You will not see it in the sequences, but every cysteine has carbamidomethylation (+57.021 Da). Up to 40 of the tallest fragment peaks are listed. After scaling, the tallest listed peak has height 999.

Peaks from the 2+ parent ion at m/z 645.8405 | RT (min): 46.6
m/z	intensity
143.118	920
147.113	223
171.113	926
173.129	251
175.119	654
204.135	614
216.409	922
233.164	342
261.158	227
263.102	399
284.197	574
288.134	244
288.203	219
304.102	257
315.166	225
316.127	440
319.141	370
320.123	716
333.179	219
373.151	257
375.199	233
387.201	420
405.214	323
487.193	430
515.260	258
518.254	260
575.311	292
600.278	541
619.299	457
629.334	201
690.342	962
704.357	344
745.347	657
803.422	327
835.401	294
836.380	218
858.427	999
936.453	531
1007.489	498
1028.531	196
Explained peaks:
mz,ion
147.113,y1+
204.135,y2+
261.158,y3+
375.199,y4+
575.311,y6+
704.357,y7+
835.401,y8+
936.453,y9+
1007.489,y10+
171.113,b2+
284.197,b3+
143.118,a2+
315.166,SLN internal
Sequence: AVLATMESLNGGK - 99%
Monoisotopic mass: 1289.6649 Da; Share of listed intensity explained: 34%; Cleavages seen: 10 of 12; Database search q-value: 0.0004; Taxon: Bos taurus; Measured neutral mass: 1289.666 Da

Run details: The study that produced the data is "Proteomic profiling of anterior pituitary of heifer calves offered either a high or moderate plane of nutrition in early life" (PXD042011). The biological source of the sample is Bos taurus. Sample details: material: anterior pituitary; time: 21 weeks of age. The peptides result from digestion with trypsin. Spectra were acquired by HCD fragmentation; the instrument was Q Exactive HF.